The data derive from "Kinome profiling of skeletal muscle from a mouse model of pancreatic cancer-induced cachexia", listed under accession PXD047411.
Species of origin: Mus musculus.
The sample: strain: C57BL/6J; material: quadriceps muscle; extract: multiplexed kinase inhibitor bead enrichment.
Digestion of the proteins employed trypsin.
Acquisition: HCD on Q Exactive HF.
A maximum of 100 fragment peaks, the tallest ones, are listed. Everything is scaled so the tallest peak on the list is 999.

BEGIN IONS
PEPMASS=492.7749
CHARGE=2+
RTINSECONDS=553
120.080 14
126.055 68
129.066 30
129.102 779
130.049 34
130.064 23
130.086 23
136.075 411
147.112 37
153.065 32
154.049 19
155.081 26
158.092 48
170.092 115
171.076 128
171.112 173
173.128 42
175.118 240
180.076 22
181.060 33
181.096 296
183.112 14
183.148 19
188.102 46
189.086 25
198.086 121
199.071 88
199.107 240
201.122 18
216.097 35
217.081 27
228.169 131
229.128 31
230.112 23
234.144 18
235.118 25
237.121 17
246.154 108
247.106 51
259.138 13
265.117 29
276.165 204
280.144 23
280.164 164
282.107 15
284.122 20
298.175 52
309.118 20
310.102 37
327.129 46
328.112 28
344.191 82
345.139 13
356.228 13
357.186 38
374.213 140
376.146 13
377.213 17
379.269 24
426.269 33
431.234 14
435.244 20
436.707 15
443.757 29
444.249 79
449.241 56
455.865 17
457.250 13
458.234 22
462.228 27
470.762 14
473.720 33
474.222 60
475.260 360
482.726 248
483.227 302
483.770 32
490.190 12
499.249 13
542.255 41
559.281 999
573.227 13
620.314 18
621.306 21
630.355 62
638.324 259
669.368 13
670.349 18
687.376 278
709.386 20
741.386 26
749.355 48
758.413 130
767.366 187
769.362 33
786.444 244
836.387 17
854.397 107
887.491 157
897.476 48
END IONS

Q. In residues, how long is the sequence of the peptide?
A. It contains 9 residues.

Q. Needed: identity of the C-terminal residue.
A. Arginine, written R.

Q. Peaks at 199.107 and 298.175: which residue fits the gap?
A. The separation is 99.068, consistent with valine (V) at residue mass 99.068.

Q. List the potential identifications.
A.
1. PTVKPGETR [0.99]

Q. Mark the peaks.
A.
| m/z | ion |
|---|---|
| 559.281 | y5 |
| 181.096 | b2-18 |
| 687.376 | y6 |
| 786.444 | y7 |
| 175.118 | y1 |
| 199.107 | b2 |
| 276.165 | y2 |
| 171.112 | a2 |
| 280.164 | b3-18 |
| 887.491 | y8 |
| 344.191 | y6(2+) |
| 444.249 | y8(2+) |
| 298.175 | b3 |
| 158.092 | y1-17 |
| 542.255 | y5-17 |
| 426.269 | b4 |
| 483.770 | parent-18(2+) |
| 462.228 | y4 |
| 280.144 | y5(2+) |
| 709.386 | b7 |
| 435.244 | y8-18(2+) |
| 284.122 | int(PGE) |
| 670.349 | y6-17 |
| 669.368 | y6-18 |
| 259.138 | y2-17 |

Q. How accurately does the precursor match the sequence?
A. From the calculated m/z, 492.7773, an error of -4.8 ppm follows.

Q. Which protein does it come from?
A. Titin (Ttn, A2ASS6), residues 863 to 871.

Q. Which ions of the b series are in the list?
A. b2, b3, b4 and b7.